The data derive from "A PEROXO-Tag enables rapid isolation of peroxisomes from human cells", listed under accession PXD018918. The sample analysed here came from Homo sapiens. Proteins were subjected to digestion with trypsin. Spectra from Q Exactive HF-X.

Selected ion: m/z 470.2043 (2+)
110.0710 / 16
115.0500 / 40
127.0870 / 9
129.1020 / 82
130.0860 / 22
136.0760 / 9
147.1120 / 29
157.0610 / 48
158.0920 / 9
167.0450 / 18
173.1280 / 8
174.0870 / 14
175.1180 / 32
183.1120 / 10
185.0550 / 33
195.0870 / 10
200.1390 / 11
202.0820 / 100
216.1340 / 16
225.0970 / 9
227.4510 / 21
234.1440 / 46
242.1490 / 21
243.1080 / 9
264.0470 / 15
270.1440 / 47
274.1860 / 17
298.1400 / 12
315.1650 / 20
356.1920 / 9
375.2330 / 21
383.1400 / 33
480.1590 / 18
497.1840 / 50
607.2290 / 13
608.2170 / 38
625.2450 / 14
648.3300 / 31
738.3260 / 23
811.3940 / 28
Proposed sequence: SNLQNC[Methylthio]SK
P(correct): 0.99
Modifications: methylthio (MMTS) blocking on C6
Monoisotopic mass: 938.3950 Da
Error: -1.0 ppm
Bond coverage: 6 of 7
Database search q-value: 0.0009
Protein match: DNA polymerase delta subunit 3 (POLD3, Q15054)
Organism: Homo sapiens
Order taken from the database: S1-N2
Peak assignments: 129.10 y(1)-H2O, 130.09 y(1)-NH3, 147.11 y(1), 174.09 a(2), 185.06 b(2)-NH3, 202.08 b(2), 216.13 y(2)-H2O, 234.14 y(2), 242.15 internal LQ, 243.11 internal QN, 264.05 internal NC[Methylthio], 298.14 b(3)-NH3, 315.17 b(3), 356.19 internal NLQ, 383.14 y(3), 480.16 y(4)-NH3, 497.18 y(4), 607.23 y(5)-H2O, 608.22 y(5)-NH3, 625.25 y(5), 738.33 y(6)